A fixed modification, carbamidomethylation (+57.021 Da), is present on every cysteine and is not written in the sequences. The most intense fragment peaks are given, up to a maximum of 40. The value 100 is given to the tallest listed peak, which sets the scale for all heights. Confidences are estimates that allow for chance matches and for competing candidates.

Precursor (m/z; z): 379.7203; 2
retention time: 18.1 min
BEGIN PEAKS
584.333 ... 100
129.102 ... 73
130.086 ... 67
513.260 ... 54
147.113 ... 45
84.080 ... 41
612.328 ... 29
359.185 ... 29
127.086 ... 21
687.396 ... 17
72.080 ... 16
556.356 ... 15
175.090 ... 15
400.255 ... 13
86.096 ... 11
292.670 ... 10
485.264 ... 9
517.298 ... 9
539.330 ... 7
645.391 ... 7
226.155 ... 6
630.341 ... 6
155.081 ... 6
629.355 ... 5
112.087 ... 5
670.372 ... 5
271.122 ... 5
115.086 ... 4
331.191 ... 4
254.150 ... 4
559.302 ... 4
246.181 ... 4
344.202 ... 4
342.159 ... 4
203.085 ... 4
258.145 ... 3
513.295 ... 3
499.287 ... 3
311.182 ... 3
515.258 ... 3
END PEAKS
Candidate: AMRPGVK
Confidence in the match: 99%
Formula: C32H59N11O8S | Calculated mass: 757.4269 Da | Error: -1.1 ppm | Backbone bonds with an ion: 5 of 6 | Neutral mass: 757.426 Da
Interpreted peaks:
BEGIN PEAKS
584.333 ... 100 <a6>
129.102 ... 73 <y1-18>
130.086 ... 67 <y1-17>
513.260 ... 54 <b5>
147.113 ... 45 <y1>
84.080 ... 41 <immonium K-17>
612.328 ... 29 <b6>
359.185 ... 29 <b3>
127.086 ... 21 <int(PG-28)>
687.396 ... 17 <y6>
72.080 ... 16 <immonium V>
556.356 ... 15 <y5>
175.090 ... 15 <a2>
400.255 ... 13 <y4>
86.096 ... 11 <none>
292.670 ... 10 <none>
485.264 ... 9 <a5>
517.298 ... 9 <none>
539.330 ... 7 <y5-17>
645.391 ... 7 <none>
226.155 ... 6 <none>
630.341 ... 6 <none>
155.081 ... 6 <int(PG)>
629.355 ... 5 <none>
112.087 ... 5 <immonium R-17>
670.372 ... 5 <y6-17>
271.122 ... 5 <none>
115.086 ... 4 <none>
331.191 ... 4 <a3>
254.150 ... 4 <int(PGV)>
559.302 ... 4 <none>
246.181 ... 4 <y2>
344.202 ... 4 <y6^2>
342.159 ... 4 <b3-17>
203.085 ... 4 <b2>
258.145 ... 3 <none>
513.295 ... 3 <none>
499.287 ... 3 <none>
311.182 ... 3 <int(RPG)>
515.258 ... 3 <none>
END PEAKS

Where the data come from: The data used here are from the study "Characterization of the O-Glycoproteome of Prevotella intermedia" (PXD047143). The sample was taken from Prevotella intermedia ATCC 25611 = DSM 20706. Proteins were subjected to digestion with trypsin. Acquisition was done on Orbitrap Fusion Lumos.